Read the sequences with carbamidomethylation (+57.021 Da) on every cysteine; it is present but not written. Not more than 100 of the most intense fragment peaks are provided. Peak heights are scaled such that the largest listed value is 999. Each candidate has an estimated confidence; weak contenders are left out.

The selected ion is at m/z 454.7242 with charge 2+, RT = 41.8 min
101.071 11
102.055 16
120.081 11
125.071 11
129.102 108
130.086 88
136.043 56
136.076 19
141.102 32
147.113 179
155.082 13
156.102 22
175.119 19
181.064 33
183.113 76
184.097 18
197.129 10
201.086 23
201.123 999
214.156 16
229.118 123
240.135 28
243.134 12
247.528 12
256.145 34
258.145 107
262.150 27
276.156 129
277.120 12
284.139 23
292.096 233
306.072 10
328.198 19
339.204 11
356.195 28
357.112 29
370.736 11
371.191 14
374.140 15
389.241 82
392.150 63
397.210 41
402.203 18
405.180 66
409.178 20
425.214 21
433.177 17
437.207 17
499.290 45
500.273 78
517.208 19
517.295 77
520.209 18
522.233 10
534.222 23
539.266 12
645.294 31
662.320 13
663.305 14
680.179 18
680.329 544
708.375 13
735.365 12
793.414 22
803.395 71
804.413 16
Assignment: DLM(+31.99)QIEK (confidence 90%)
Theoretical neutral mass: 907.4321 Da
Precursor mass error: +1.9 ppm
Protein match: Vitellogenin (RvY_01073-1, A0A1D1UL42)
Protein positions: 94-100
Organism: Ramazzottius varieornatus
Residues whose order the peaks leave open: none
What each peak is: 101.07: immonium Q | 102.06: immonium E | 129.10: y1-H2O | 130.09: y1-NH3 | 147.11: y1 | 201.12: a2 | 229.12: b2 | 243.13: internal-IE | 258.15: y2-H2O | 276.16: y2 | 277.12: internal-LM(+31.99) | 292.10: internal-M(+31.99)Q | 371.19: internal-QIE | 374.14: b3-H2O | 389.24: y3 | 392.15: b3 | 397.21: y6²⁺ | 405.18: internal-LM(+31.99)Q | 499.29: y4-H2O | 500.27: y4-NH3 | 517.30: y4 | 520.21: b4 | 534.22: internal-M(+31.99)QIE | 662.32: y5-H2O | 663.31: y5-NH3 | 680.33: y5 | 793.41: y6

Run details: Species listed for the study: Ramazzottius varieornatus and Hypsibius exemplaris. Experimental condition: material: storage cells; treatment: starved 48 h. Proteins were digested with trypsin. Acquisition: HCD on Orbitrap Exploris 480.